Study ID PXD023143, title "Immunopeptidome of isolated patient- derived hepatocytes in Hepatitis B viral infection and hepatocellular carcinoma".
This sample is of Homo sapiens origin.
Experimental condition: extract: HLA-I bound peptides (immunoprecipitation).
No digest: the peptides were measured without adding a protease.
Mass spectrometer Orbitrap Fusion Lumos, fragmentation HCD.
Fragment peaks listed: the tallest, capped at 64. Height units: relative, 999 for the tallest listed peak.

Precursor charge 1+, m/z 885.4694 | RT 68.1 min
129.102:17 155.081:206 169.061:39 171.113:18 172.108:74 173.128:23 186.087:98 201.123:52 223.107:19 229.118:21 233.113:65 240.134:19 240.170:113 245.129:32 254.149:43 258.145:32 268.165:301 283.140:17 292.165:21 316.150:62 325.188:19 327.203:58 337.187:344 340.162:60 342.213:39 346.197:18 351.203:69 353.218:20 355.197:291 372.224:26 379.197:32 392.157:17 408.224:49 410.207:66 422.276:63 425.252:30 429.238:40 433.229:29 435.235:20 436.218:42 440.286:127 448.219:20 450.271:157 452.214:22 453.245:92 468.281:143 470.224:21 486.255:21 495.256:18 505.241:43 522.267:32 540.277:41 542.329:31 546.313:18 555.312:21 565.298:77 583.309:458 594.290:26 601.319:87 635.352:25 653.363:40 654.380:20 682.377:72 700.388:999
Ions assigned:
| m/z | ion |
|---|---|
| 186.09 | b2 |
| 233.11 | y2 |
| 240.13 | internal-GLS-H2O |
| 258.15 | internal-GLS |
| 268.17 | internal-PGL |
| 283.14 | b3 |
| 316.15 | internal-SLD |
| 340.16 | b4 |
| 346.20 | y3 |
| 355.20 | internal-PGLS |
| 425.25 | a5 |
| 429.24 | internal-LSLD |
| 433.23 | y4 |
| 435.24 | b5-H2O |
| 436.22 | b5-NH3 |
| 453.25 | b5 |
| 468.28 | internal-PGLSL |
| 522.27 | b6-H2O |
| 540.28 | b6 |
| 546.31 | y5 |
| 583.31 | internal-PGLSLD |
| 635.35 | b7-H2O |
| 653.36 | b7 |
| 682.38 | y7-H2O |
| 700.39 | y7 |
Hits:
1. GQPGLSLDV: near certain
Modifications: none; Molecular formula: C38H64N10O14; Calculated mass: 884.4603 Da; Intensity explained: 58%; Backbone bonds with an ion: 6 of 8; From protein: 60 kDa lysophospholipase (ASPG, Q86U10); Position in protein: 339-347; Taxon: Homo sapiens; Observed mass: 884.462 Da